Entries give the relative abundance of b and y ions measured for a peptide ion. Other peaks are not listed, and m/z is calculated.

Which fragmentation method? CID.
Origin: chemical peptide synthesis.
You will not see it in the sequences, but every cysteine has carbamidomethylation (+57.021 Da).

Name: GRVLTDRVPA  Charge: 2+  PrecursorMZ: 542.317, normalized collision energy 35
(187.108 m/z, 16) y2
(214.130 m/z, 5) b2
(279.156 m/z, 8) y5^2
(286.176 m/z, 4) y3
(313.198 m/z, 4) b3
(386.222 m/z, 10) y7^2
(399.733 m/z, 100) b7^2
(426.282 m/z, 8) b4
(435.756 m/z, 18) y8^2
(442.277 m/z, 71) y4
(449.267 m/z, 31) b8^2
(497.793 m/z, 16) b9^2
(513.806 m/z, 15) y9^2
(527.330 m/z, 6) b5
(557.304 m/z, 7) y5
(642.357 m/z, 76) b6
(658.352 m/z, 14) y6
(771.436 m/z, 17) y7
(798.458 m/z, 3) b7
(870.504 m/z, 27) y8

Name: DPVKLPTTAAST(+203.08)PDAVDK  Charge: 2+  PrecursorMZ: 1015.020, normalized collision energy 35
(312.155 m/z, 4) b3
(432.245 m/z, 7) y4
(440.250 m/z, 9) b4
(497.782 m/z, 1) b10^2
(541.298 m/z, 1) b11^2
(553.334 m/z, 28) b5
(644.325 m/z, 9) y6
(650.387 m/z, 1) b6
(741.888 m/z, 1) b13^2
(751.435 m/z, 2) b7
(834.920 m/z, 2) b15^2
(852.483 m/z, 4) b8
(859.446 m/z, 11) y15^2
(884.454 m/z, 3) b16^2
(908.981 m/z, 7) y16^2
(923.520 m/z, 6) b9
(941.968 m/z, 1) b17^2
(948.452 m/z, 3) y7
(957.507 m/z, 100) y17^2
(994.557 m/z, 5) b10
(1035.484 m/z, 4) y8
(1081.589 m/z, 2) b11
(1106.521 m/z, 5) y9
(1177.558 m/z, 4) y10
(1278.606 m/z, 2) y11
(1476.706 m/z, 49) y13
(1589.791 m/z, 14) y14
(1597.796 m/z, 4) b14
(1767.901 m/z, 2) b16
(1882.928 m/z, 1) b17

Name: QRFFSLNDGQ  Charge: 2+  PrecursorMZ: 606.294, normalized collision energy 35
(204.098 m/z, 31) y2
(285.167 m/z, 31) b2
(319.125 m/z, 31) y3
(432.235 m/z, 23) b3
(433.168 m/z, 85) y4
(504.749 m/z, 27) b8^2
(533.259 m/z, 35) b9^2
(542.265 m/z, 27) y9^2
(546.252 m/z, 50) y5
(579.304 m/z, 100) b4
(633.284 m/z, 85) y6
(666.336 m/z, 35) b5
(779.420 m/z, 88) b6
(780.352 m/z, 50) y7
(893.463 m/z, 62) b7
(927.421 m/z, 46) y8
(1008.490 m/z, 62) b8
(1065.511 m/z, 54) b9
(1083.522 m/z, 8) y9

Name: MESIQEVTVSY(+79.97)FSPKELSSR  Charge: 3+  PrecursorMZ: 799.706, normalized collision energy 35
(261.090 m/z, 7) b2
(262.151 m/z, 2) y2
(296.158 m/z, 1) y5^2
(348.122 m/z, 7) b3
(349.183 m/z, 2) y3
(408.732 m/z, 5) y7^2
(452.248 m/z, 2) y8^2
(461.206 m/z, 4) b4
(462.267 m/z, 2) y4
(525.783 m/z, 6) y9^2
(589.265 m/z, 6) b5
(591.310 m/z, 8) y5
(647.297 m/z, 9) y10^2
(690.813 m/z, 24) y11^2
(718.308 m/z, 10) b6
(719.405 m/z, 9) y6
(740.348 m/z, 15) y12^2
(816.457 m/z, 5) y7
(817.376 m/z, 5) b7
(840.406 m/z, 36) y14^2
(903.489 m/z, 7) y8
(904.927 m/z, 45) y15^2
(918.424 m/z, 5) b8
(968.956 m/z, 33) y16^2
(1017.492 m/z, 4) b9
(1024.968 m/z, 6) b17^2
(1025.498 m/z, 33) y17^2
(1050.558 m/z, 6) y9
(1069.014 m/z, 100) y18^2
(1104.524 m/z, 3) b10
(1112.000 m/z, 4) b19^2
(1133.536 m/z, 16) y19^2
(1293.588 m/z, 2) y10
(1380.620 m/z, 3) y11

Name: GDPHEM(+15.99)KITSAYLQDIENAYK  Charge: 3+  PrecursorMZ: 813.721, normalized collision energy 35
(310.176 m/z, 12) y2
(490.738 m/z, 6) y8^2
(495.256 m/z, 18) y4
(547.280 m/z, 6) y9^2
(592.274 m/z, 18) b11^2
(624.299 m/z, 29) y5
(628.812 m/z, 6) y10^2
(673.806 m/z, 53) b12^2
(683.245 m/z, 6) b6
(730.348 m/z, 100) b13^2
(737.383 m/z, 29) y6
(758.370 m/z, 12) y13^2
(794.377 m/z, 53) b14^2
(851.891 m/z, 12) b15^2
(852.410 m/z, 88) y7
(908.433 m/z, 24) b16^2
(924.424 m/z, 6) b8
(952.477 m/z, 6) y16^2
(972.954 m/z, 29) b17^2
(980.468 m/z, 94) y8
(1016.998 m/z, 12) y17^2
(1029.975 m/z, 12) b18^2
(1065.494 m/z, 35) b19^2
(1093.552 m/z, 53) y9
(1147.026 m/z, 41) b20^2
(1256.616 m/z, 24) y10

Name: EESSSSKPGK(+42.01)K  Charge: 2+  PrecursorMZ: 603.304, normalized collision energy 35
(259.092 m/z, 3) b2
(300.197 m/z, 2) y5^2
(343.713 m/z, 2) y6^2
(346.124 m/z, 5) b3
(374.240 m/z, 5) y3
(387.229 m/z, 3) y7^2
(430.745 m/z, 10) y8^2
(471.293 m/z, 100) y4
(474.261 m/z, 48) y9^2
(530.251 m/z, 4) b10^2
(538.783 m/z, 18) y10^2
(599.388 m/z, 4) y5
(607.221 m/z, 2) b6
(686.420 m/z, 20) y6
(735.316 m/z, 4) b7
(773.452 m/z, 14) y7
(832.368 m/z, 3) b8
(860.484 m/z, 19) y8
(947.516 m/z, 35) y9
(1059.495 m/z, 20) b10
(1076.558 m/z, 1) y10

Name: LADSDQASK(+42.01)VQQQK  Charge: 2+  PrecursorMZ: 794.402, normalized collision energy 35
(275.171 m/z, 6) y2
(300.155 m/z, 5) b3
(387.187 m/z, 4) b4
(403.230 m/z, 17) y3
(444.251 m/z, 1) y7^2
(479.769 m/z, 2) y8^2
(502.214 m/z, 15) b5
(531.289 m/z, 69) y4
(543.799 m/z, 2) y9^2
(601.312 m/z, 1) y10^2
(630.357 m/z, 85) y5
(644.828 m/z, 9) y11^2
(657.320 m/z, 2) b12^2
(701.310 m/z, 29) b7
(702.342 m/z, 23) y12^2
(721.350 m/z, 3) b13^2
(737.860 m/z, 5) y13^2
(800.462 m/z, 26) y6
(887.495 m/z, 100) y7
(958.532 m/z, 84) y8
(1057.516 m/z, 57) b10
(1086.590 m/z, 31) y9
(1185.575 m/z, 30) b11
(1201.617 m/z, 12) y10
(1288.649 m/z, 7) y11
(1313.633 m/z, 15) b12
(1403.676 m/z, 4) y12
(1441.692 m/z, 15) b13

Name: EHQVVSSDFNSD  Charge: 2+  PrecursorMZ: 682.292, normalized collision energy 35
(221.077 m/z, 7) y2
(267.109 m/z, 4) b2
(335.120 m/z, 8) y3
(395.167 m/z, 6) b3
(441.701 m/z, 2) b8^2
(482.188 m/z, 9) y4
(494.236 m/z, 18) b4
(515.235 m/z, 6) b9^2
(572.257 m/z, 24) b10^2
(593.304 m/z, 100) b5
(597.215 m/z, 16) y5
(615.773 m/z, 58) b11^2
(617.770 m/z, 4) y11^2
(767.368 m/z, 7) b7
(771.279 m/z, 78) y7
(870.348 m/z, 22) y8
(882.395 m/z, 22) b8
(969.416 m/z, 3) y9
(1029.464 m/z, 33) b9
(1097.475 m/z, 2) y10
(1143.506 m/z, 22) b10

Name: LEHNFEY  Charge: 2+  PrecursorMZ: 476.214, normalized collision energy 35
(182.081 m/z, 47) y1
(311.124 m/z, 2) y2
(380.193 m/z, 3) b3
(385.677 m/z, 26) b6^2
(458.192 m/z, 12) y3
(494.236 m/z, 2) b4
(641.304 m/z, 13) b5
(709.294 m/z, 2) y5
(770.347 m/z, 100) b6
(838.337 m/z, 1) y6

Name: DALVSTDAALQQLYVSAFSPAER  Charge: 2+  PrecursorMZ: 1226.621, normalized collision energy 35
(472.251 m/z, 18) y4
(559.283 m/z, 29) y5
(684.351 m/z, 1) y12^2
(702.330 m/z, 1) b7
(706.352 m/z, 16) y6
(748.381 m/z, 1) y13^2
(773.368 m/z, 2) b8
(777.389 m/z, 27) y7
(840.441 m/z, 2) y15^2
(844.405 m/z, 6) b9
(864.421 m/z, 100) y8
(957.489 m/z, 8) b10
(963.489 m/z, 34) y9
(983.997 m/z, 2) y18^2
(1027.513 m/z, 2) y19^2
(1085.547 m/z, 7) b11
(1126.553 m/z, 40) y10
(1133.589 m/z, 3) y21^2
(1169.108 m/z, 3) y22^2
(1213.606 m/z, 6) b12
(1239.637 m/z, 15) y11
(1326.690 m/z, 24) b13
(1367.695 m/z, 17) y12
(1489.753 m/z, 22) b14
(1495.754 m/z, 20) y13
(1588.822 m/z, 52) b15
(1608.838 m/z, 10) y14
(1675.854 m/z, 13) b16
(1679.875 m/z, 8) y15
(1746.891 m/z, 7) b17
(1750.912 m/z, 3) y16
(1865.939 m/z, 3) y17
(1893.959 m/z, 25) b18
(1966.987 m/z, 1) y18
(1980.991 m/z, 17) b19

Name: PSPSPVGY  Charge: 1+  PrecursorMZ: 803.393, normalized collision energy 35
(282.145 m/z, 4) b3
(338.171 m/z, 2) y3
(369.177 m/z, 9) b4
(435.224 m/z, 92) y4
(466.230 m/z, 3) b5
(522.256 m/z, 5) y5
(565.298 m/z, 35) b6
(619.309 m/z, 100) y6
(622.320 m/z, 36) b7
(706.341 m/z, 1) y7

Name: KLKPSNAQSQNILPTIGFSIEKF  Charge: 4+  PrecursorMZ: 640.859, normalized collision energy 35
(294.181 m/z, 3) y2
(385.708 m/z, 1) y6^2
(399.551 m/z, 3) b11^3
(414.219 m/z, 1) y7^2
(423.224 m/z, 3) y3
(437.246 m/z, 13) b12^3
(470.761 m/z, 1) y8^2
(474.940 m/z, 18) b13^3
(536.308 m/z, 4) y4
(540.974 m/z, 3) b15^3
(541.801 m/z, 2) b10^2
(569.811 m/z, 13) y10^2
(578.668 m/z, 5) b16^3
(597.676 m/z, 10) b17^3
(598.823 m/z, 9) b11^2
(623.340 m/z, 11) y5
(626.353 m/z, 5) y11^2
(646.698 m/z, 2) b18^3
(655.365 m/z, 33) b12^2
(675.709 m/z, 6) b19^3
(711.907 m/z, 44) b13^2
(713.404 m/z, 11) b20^3
(756.418 m/z, 18) b21^3
(760.433 m/z, 2) b14^2
(770.408 m/z, 4) y6
(773.750 m/z, 2) y21^3
(799.116 m/z, 100) b22^3
(803.946 m/z, 1) y14^2
(810.957 m/z, 17) b15^2
(827.430 m/z, 10) y7
(847.462 m/z, 2) y15^2
(867.505 m/z, 6) b8
(896.010 m/z, 10) b17^2
(911.491 m/z, 1) y16^2
(969.544 m/z, 3) b18^2
(1004.031 m/z, 4) y18^2
(1069.602 m/z, 5) b20^2
(1134.123 m/z, 14) b21^2
(1138.614 m/z, 9) y10